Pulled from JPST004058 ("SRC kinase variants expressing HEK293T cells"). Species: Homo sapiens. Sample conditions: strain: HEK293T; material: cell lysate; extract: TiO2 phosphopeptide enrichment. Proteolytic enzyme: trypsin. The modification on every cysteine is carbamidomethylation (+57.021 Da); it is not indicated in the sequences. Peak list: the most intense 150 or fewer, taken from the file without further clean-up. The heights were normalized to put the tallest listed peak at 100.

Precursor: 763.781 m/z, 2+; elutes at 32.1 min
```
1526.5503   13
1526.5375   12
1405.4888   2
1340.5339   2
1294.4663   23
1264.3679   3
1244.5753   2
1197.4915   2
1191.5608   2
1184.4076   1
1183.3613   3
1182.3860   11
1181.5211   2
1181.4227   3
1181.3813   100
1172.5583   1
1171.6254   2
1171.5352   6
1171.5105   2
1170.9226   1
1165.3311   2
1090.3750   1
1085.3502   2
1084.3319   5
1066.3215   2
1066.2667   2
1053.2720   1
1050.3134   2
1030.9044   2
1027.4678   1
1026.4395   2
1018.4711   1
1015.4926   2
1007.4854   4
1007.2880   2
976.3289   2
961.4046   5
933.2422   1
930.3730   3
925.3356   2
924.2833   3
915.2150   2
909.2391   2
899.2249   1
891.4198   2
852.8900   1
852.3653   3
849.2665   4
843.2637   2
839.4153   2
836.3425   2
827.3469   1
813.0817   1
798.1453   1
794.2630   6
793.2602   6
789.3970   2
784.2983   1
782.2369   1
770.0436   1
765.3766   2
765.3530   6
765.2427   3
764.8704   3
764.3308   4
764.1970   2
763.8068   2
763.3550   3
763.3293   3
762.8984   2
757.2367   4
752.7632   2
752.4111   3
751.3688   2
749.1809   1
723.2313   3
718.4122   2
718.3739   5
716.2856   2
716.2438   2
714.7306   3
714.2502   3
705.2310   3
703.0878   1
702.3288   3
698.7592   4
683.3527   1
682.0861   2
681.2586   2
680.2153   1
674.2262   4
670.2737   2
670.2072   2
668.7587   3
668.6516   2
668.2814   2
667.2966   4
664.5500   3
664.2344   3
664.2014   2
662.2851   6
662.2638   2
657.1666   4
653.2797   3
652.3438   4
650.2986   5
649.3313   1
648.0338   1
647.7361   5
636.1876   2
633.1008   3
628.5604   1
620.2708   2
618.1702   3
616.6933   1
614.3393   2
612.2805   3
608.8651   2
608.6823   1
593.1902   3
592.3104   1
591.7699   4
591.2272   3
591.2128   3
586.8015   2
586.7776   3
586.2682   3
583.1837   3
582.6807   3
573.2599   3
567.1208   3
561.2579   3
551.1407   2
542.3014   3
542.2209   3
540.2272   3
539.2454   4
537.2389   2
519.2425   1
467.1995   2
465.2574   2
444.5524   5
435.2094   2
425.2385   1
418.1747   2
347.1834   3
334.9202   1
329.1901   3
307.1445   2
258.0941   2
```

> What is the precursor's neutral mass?
Subtract 1.00728 from the m/z and multiply the result by 2: 1525.547 Da.

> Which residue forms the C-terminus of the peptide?
Lysine (K).

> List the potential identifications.
MTLPCMY[Phospho]DQCK
Conf.: firm

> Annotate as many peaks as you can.
307.1445 y2, 418.1747 y3-NH3, 582.6807 y8-NH3 2+, 583.1837 y8-NH3 2+ 13C, 647.7361 y9 2+, 716.2856 b6-H2O, 793.2602 y5, 794.2630 y5 13C, 1066.3215 y7-H2O, 1084.3319 y7, 1181.3813 y8, 1182.3860 y8 13C, 1294.4663 y9, 1526.5503 p

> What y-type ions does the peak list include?
y2, y5, y7, y8 and y9.

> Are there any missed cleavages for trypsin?
No missed cleavages.

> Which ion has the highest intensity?
m/z 1181.3813 is y8: the last 8 residues (PCMYDQCK), charge 1+.

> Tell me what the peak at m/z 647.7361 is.
The ion y9 2+ accounts for m/z 647.7361: the last 9 residues (LPCMYDQCK), charge 2+.